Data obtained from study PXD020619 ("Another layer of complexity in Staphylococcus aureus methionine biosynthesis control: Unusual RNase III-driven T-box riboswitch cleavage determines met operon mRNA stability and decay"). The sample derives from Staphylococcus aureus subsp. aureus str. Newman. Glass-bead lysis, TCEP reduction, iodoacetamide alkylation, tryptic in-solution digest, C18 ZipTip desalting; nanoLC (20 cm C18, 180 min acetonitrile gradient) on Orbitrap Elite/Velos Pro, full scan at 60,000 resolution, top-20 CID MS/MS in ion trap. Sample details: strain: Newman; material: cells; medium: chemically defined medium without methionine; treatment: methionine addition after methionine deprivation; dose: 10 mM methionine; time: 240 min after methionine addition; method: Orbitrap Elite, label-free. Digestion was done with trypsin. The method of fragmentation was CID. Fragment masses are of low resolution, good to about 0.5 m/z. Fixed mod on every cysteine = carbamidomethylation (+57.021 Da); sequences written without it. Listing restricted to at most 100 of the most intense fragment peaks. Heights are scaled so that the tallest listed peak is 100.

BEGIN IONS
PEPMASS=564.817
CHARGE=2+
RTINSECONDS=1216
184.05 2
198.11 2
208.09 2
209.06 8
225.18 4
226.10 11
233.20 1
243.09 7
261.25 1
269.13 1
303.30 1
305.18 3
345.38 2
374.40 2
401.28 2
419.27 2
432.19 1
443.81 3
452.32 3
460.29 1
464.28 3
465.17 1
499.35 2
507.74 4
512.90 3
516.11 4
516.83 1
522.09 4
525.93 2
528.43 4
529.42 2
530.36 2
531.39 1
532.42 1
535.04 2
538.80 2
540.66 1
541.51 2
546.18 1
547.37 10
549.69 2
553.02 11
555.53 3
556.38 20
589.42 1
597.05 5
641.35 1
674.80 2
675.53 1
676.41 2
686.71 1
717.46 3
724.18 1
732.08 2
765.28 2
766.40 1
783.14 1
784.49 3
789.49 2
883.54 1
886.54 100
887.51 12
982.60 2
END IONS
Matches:
  NKPLSEDVVK, 99%
Mods: none | Elemental formula: C49H85N13O17 | Calculated mass: 1127.6186 Da | Intensity explained: 50% | Cleavages seen: 5 of 9 | Protein match: NADPH-dependent oxidoreductase (nfrA, Q99WJ6) | Position in protein: 20-29 | Protein's organism: Staphylococcus aureus | Measured neutral mass: 1127.619 Da | Residues whose order the peaks leave open: N1-K2, S5-D7
Assigned peaks: 676.41 y6, 789.49 y7 +L, 886.54 y8 +P, 443.81 y8^2, 243.09 b2 +NK, 784.49 b7, 982.60 b9 +VV, 225.18 b2-H2O, 226.10 b2-NH3, 887.51 y8 isotope